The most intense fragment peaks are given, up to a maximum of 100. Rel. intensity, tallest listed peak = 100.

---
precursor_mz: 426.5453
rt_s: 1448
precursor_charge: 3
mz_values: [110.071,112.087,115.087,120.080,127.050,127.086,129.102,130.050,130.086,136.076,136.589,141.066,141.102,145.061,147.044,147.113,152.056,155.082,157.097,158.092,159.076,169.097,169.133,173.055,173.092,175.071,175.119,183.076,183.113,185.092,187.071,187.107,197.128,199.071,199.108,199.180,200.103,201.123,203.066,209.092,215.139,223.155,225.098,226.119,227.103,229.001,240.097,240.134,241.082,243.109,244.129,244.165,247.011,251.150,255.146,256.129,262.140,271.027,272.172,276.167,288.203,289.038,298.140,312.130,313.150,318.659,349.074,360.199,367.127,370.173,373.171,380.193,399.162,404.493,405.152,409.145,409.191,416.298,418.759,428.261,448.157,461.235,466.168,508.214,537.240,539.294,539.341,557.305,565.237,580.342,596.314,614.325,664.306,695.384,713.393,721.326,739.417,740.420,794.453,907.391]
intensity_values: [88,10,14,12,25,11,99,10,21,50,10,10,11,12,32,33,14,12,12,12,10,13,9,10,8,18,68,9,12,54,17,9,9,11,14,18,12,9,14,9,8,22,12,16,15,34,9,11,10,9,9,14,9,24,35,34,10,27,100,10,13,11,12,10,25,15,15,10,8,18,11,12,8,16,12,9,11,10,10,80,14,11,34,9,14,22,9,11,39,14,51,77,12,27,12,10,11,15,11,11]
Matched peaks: 175.119 y1 +R, 272.172 y2 +P, 136.589 y2²⁺, 428.261 y4 +GV, 557.305 y5 +E, 614.325 y6 +G, 713.393 y7 +V, 173.055 b2 +GD, 466.168 b5 +S(-h2o)SH, 565.237 b6 +V, 664.306 b7 +V, 721.326 b8 +G, 907.391 b10 +EG, 158.092 y1-NH3, 255.146 y2-NH3, 539.294 y5-H2O, 596.314 y6-H2O, 695.384 y7-H2O, 794.453 y8-H2O, 448.157 b5-H2O, 145.061 a2, 537.240 a6, 409.145 int(DS(-h2o)SH), 110.071 immonium H, 112.087 immonium R-NH3
Peptide matches:
1. GDS(-h2o)SHVVGEGVPR 0.40
2. GDSS(-h2o)HVVGEGVPR 0.40
3. GD(-h2o)SSHVVGEGVPR 0.05
Organism: Mus musculus

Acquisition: Source organism: Mus musculus. The study asks how SNAPIN promotes pancreatic beta cell growth. Flag-tagged SNAPIN or an empty vector was expressed in mouse Min6 beta cells and immunoprecipitated with Flag beads in triplicate, and the bound proteins were identified by LC-MS/MS to find SNAPIN-interacting proteins. Experimental condition: strain: Min6; material: pancreatic beta cell line cells; treatment: anti-Flag pull-down; extract: Flag immunoprecipitation eluate. The peptides result from digestion with trypsin. MS2 spectra: HCD, acquired on Orbitrap Fusion Lumos.